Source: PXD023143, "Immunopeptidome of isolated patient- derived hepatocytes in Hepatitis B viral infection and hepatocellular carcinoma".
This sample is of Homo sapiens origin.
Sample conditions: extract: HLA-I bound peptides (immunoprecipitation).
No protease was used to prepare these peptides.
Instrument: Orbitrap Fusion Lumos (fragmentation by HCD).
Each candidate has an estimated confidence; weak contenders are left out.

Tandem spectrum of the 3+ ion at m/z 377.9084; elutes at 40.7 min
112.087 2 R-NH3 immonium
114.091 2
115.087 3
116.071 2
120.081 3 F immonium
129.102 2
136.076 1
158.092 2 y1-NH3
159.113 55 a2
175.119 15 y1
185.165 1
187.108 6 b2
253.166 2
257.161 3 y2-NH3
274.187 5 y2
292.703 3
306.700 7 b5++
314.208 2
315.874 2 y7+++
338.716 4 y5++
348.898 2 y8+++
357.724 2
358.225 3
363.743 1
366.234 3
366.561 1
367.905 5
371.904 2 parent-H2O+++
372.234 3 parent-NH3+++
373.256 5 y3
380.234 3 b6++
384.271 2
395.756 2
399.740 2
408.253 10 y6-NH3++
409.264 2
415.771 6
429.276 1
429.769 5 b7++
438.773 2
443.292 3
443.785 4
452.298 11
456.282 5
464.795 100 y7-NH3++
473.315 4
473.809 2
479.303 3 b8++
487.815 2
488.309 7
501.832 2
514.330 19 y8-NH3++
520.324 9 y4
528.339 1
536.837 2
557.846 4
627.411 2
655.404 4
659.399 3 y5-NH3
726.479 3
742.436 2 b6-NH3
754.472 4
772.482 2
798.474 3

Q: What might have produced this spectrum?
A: SVLRRFVVR [99%]